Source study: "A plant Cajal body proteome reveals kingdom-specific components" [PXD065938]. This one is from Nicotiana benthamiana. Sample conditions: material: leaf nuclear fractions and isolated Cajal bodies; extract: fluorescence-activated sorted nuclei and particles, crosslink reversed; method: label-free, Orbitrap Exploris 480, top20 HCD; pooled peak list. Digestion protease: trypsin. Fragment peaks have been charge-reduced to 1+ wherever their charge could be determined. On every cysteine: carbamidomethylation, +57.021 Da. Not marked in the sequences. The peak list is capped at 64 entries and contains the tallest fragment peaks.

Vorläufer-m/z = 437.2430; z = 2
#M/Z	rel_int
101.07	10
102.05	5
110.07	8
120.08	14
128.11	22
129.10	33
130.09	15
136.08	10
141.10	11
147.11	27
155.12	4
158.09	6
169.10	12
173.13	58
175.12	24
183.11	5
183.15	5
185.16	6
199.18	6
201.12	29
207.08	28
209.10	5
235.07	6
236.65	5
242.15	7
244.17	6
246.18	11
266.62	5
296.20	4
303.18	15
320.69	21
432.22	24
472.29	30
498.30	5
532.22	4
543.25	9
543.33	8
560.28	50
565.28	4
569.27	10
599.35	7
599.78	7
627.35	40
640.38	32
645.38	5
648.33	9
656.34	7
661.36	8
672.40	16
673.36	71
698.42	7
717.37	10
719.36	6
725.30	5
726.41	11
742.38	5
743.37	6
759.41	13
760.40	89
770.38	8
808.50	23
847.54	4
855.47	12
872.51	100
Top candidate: LSLQEQR (0.99)
Calculated monoisotopic mass: 872.4716 Da
Precursor mass error: -0.2 ppm
Share of listed intensity explained: 39%
Backbone bonds with an ion: 6 of 6
Observed mass: 872.471 Da
Residues the ladder does not order: none
Marked peaks:
101.07 → Q immonium
102.05 → E immonium
158.09 → y1-NH3
173.13 → a2
175.12 → y1
183.11 → b2-H2O
201.12 → b2
296.20 → b3-H2O
303.18 → y2
432.22 → y3
543.25 → y4-NH3
560.28 → y4
656.34 → y5-NH3
673.36 → y5
742.38 → y6-H2O
743.37 → y6-NH3
760.40 → y6